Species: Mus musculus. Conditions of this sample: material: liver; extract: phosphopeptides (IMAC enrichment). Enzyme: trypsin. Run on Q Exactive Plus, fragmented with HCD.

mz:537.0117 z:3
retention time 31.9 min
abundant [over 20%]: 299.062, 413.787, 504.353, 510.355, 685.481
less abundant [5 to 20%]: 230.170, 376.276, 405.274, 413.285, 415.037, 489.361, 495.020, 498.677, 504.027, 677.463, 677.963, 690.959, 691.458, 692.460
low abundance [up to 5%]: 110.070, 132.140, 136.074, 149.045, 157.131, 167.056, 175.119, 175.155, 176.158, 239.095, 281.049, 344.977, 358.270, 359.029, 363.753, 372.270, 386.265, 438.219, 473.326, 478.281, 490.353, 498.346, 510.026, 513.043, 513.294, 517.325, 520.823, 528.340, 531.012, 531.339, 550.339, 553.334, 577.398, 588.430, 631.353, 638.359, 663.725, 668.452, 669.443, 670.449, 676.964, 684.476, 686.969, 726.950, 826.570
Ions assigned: 376.276 y1+ +K(tmt), 489.361 y2+ +L, 588.430 y3+ +V, 685.481 y4+ +P, 372.270 b2++ +(tmt)-RK(tmt), 668.452 y4-NH3+, 363.753 b2-NH3++, 826.570 b3-H3PO4+, 413.787 b3-H3PO4++, 504.353 p-H3PO4+++, 531.012 p-H2O+++, 531.339 p-NH3+++, 230.170 tag ion
Potential peptides:
1. (tmt)-RK(tmt)T(ph)PVLK(tmt): 99%
Molecular formula: C62[13C]12H133N15[15N]3O18P; Calculated monoisotopic mass: 1608.0096 Da; Precursor error: +2.2 ppm; Backbone bonds with an ion: 5 of 6; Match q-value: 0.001; Protein: Hepatoma-derived growth factor-related protein 2 (Hdgfl2, Q3UMU9)